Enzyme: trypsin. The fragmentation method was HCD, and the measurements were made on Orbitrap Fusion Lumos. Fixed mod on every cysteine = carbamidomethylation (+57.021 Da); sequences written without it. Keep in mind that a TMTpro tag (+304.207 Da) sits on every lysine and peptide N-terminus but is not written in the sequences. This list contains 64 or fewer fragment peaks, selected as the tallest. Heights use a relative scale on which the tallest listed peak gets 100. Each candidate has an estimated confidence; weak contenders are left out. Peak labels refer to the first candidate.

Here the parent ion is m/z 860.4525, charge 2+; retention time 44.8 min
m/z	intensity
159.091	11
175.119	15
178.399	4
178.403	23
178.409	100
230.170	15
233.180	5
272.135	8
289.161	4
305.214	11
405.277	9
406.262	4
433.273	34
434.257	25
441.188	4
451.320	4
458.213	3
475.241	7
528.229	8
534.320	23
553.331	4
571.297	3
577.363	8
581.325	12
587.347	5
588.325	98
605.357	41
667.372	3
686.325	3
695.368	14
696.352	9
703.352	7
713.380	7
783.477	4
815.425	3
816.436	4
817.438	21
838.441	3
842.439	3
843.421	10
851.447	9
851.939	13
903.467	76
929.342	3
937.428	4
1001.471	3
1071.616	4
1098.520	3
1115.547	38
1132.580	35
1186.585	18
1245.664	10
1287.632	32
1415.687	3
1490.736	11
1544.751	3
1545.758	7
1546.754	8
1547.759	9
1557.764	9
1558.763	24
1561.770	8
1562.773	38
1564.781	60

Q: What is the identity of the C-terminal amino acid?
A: It is arginine (R).

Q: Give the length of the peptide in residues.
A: Its length is 12 residues.

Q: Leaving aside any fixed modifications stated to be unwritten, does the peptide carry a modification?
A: No, there is none to report.

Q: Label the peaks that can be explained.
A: 175.119 y1 | 289.161 y2 | 475.241 y3 | 588.325 y4 | 703.352 y5 | 816.436 y6 | 903.467 y7 | 1115.547 y9 | 1186.585 y10 | 1287.632 y11 | 433.273 b1 | 534.320 b2 | 605.357 b3 | 817.438 b5 | 1132.580 b8 | 1245.664 b9 | 272.135 y2-NH3 | 458.213 y3-NH3 | 571.297 y4-NH3 | 686.325 y5-NH3 | 1001.471 y8-NH3 | 1098.520 y9-NH3 | 587.347 b3-H2O | 405.277 a1 | 577.363 a3 | 851.447 precursor-H2O++ | 851.939 precursor-NH3++ | 528.229 PDSLD internal | 159.091 imm(W) | 305.214 whole tag

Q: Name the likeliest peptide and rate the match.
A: QTAPDSLDLWNR [99%]